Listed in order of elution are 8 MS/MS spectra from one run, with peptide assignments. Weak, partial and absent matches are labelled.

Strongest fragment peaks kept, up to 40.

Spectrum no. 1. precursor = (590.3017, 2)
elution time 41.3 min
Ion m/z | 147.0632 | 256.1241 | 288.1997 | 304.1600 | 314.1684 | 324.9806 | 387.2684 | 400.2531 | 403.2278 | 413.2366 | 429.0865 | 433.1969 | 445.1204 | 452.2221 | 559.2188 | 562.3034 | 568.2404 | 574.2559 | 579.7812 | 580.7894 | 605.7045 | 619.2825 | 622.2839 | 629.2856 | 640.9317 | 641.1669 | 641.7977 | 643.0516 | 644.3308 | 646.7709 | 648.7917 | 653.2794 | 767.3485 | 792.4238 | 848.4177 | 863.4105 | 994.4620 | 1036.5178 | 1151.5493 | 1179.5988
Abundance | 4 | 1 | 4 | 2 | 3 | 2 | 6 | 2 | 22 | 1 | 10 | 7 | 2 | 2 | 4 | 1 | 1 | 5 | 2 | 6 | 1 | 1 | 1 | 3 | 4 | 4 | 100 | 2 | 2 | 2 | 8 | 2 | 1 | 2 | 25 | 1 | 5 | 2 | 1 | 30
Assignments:
m/z 304.1600: y2
m/z 433.1969: y3
m/z 792.4238: y6
m/z 1179.5988: parent
Best candidate: GSDKFVIEER [probable, 90%]

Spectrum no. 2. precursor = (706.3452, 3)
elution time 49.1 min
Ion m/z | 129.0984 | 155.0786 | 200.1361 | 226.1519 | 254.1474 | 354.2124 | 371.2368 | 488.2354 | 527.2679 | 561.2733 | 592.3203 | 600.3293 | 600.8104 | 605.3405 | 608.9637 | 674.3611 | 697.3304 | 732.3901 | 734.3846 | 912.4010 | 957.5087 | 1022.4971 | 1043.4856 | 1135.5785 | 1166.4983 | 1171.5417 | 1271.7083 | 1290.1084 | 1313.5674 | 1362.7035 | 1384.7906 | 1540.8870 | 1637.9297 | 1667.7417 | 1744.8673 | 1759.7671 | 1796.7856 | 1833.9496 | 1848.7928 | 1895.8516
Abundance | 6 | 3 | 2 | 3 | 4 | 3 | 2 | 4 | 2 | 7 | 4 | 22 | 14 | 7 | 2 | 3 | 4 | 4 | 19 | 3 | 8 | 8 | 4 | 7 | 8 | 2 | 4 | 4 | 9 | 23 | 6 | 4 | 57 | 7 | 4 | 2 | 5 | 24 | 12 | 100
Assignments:
m/z 488.2354: y4
m/z 1744.8673: y15
Best candidate: DEKPISFPKDETEIPEDK [possible, 60%]

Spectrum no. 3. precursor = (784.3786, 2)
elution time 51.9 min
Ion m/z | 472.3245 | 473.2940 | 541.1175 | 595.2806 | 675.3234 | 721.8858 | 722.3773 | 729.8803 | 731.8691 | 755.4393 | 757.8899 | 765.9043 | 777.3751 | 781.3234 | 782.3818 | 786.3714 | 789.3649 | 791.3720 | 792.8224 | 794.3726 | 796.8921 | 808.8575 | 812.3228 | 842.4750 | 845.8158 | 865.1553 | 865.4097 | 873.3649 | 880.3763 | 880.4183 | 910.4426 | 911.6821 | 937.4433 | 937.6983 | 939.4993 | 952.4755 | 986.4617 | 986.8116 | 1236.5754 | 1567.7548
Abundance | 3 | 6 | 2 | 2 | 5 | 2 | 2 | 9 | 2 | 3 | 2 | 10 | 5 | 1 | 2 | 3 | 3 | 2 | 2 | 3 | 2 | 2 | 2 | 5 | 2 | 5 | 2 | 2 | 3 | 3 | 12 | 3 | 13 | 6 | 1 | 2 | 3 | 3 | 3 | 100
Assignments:
m/z 595.2806: y4
m/z 675.3234: y12++
m/z 880.4183: y7
m/z 1236.5754: y11
m/z 1567.7548: parent
Best candidate: FALGNNAGDLYQER [probable, 90%]

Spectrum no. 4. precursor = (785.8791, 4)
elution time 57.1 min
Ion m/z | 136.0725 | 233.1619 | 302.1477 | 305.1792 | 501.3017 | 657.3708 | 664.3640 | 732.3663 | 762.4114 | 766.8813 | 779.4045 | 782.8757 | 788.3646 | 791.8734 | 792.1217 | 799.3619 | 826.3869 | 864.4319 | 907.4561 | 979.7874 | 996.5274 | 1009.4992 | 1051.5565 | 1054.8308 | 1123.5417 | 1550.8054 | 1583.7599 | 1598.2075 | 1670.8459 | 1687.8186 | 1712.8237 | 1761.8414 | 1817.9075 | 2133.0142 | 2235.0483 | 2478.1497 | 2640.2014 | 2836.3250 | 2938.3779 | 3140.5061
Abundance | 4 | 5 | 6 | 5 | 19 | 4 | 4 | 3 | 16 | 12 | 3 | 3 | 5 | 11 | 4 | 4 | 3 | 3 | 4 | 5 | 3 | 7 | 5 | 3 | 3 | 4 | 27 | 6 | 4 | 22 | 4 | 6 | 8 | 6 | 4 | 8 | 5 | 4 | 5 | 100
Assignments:
m/z 305.1792: y3
m/z 501.3017: y5
m/z 664.3640: y6
m/z 788.3646: b20+++
m/z 826.3869: b21+++
m/z 907.4561: y8
m/z 979.7874: b25+++
m/z 1009.4992: b17++
m/z 1123.5417: y10
m/z 1670.8459: b14
m/z 1817.9075: b15
m/z 2133.0142: b18
m/z 2640.2014: b22
m/z 2836.3250: b24
m/z 3140.5061: parent
Best candidate: LEDLDYKPKPIDENFAEDTENYPVTGK [probable, 90%]

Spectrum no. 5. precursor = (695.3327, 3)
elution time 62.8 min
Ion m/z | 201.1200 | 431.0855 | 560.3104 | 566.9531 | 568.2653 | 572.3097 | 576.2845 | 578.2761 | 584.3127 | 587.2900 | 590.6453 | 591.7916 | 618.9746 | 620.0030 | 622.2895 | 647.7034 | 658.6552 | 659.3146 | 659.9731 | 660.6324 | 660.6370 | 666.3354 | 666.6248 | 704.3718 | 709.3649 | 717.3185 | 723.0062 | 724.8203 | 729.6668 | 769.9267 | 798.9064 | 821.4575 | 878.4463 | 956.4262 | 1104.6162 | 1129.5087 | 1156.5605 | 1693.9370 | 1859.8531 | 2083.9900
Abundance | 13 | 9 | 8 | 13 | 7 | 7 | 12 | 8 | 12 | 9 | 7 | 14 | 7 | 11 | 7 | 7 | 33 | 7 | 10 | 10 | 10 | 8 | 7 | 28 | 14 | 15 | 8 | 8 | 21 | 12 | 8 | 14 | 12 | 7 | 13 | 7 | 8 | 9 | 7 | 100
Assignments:
m/z 576.2845: y10++
m/z 878.4463: y8
m/z 2083.9900: parent
Best candidate: QDKDGEFLC(cam)ISEISDISK [possible, 60%]

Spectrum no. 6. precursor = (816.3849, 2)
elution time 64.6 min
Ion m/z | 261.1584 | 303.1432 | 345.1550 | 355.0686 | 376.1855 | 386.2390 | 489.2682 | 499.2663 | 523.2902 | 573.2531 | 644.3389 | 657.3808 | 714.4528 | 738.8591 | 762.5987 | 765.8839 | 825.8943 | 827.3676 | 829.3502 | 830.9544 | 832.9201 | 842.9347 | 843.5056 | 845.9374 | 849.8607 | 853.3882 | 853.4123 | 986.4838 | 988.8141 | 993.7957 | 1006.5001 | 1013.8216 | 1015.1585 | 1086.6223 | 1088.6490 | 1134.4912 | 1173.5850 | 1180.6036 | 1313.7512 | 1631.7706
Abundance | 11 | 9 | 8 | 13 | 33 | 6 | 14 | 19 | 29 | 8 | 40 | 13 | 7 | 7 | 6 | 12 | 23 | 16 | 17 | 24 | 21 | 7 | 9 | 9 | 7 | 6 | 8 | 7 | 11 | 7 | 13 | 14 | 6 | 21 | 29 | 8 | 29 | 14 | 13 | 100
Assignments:
m/z 1134.4912: y10
m/z 1631.7706: parent
Best candidate: EALALFDESASYMGK [possible, 60%]

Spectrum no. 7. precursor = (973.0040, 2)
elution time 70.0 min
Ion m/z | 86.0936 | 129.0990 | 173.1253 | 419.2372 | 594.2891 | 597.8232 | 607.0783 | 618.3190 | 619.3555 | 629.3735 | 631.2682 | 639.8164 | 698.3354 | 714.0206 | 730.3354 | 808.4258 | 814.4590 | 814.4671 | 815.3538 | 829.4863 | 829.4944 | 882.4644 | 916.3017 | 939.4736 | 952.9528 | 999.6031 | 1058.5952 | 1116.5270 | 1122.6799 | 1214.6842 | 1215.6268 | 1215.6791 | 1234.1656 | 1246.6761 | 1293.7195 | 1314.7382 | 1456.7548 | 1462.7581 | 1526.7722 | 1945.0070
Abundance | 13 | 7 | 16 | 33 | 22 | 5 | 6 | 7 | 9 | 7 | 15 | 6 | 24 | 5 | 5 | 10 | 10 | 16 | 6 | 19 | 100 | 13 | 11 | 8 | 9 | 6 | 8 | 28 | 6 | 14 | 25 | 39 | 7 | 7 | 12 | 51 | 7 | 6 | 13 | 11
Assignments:
m/z 86.0936: Imm-L/I
m/z 419.2372: y3
m/z 619.3555: y5
m/z 631.2682: b6
m/z 730.3354: b7
m/z 829.4944: y7
m/z 999.6031: y9
m/z 1116.5270: b11
m/z 1215.6791: y11
m/z 1314.7382: y12
m/z 1526.7722: b15
m/z 1945.0070: parent
Best candidate: DTNSNVVSEGIPISIPFR [probable, 90%]

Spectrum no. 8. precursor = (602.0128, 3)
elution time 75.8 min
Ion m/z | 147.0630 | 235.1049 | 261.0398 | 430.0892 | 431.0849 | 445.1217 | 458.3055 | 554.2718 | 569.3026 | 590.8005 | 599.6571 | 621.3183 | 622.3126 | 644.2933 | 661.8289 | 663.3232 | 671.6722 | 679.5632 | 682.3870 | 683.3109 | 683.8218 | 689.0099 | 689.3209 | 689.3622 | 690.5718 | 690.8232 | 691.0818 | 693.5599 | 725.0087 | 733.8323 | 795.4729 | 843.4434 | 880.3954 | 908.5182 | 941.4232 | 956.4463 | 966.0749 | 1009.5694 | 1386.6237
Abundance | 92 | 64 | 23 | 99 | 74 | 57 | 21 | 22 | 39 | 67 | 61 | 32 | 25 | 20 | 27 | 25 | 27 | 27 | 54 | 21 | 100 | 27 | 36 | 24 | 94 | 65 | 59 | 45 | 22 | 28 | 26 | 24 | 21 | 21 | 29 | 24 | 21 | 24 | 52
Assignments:
m/z 569.3026: b5
m/z 682.3870: b6
m/z 795.4729: b7
m/z 908.5182: y8
m/z 1009.5694: y9
Best candidate: SLRPDIITGYILDLSK [probable, 90%]

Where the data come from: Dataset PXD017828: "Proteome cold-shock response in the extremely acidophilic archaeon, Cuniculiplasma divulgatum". Material from Cuniculiplasma divulgatum was analysed. Experimental condition: strain: S5 (JCM 30642T); material: cells; medium: modified DSMZ medium 88. Proteolysis was carried out with trypsin.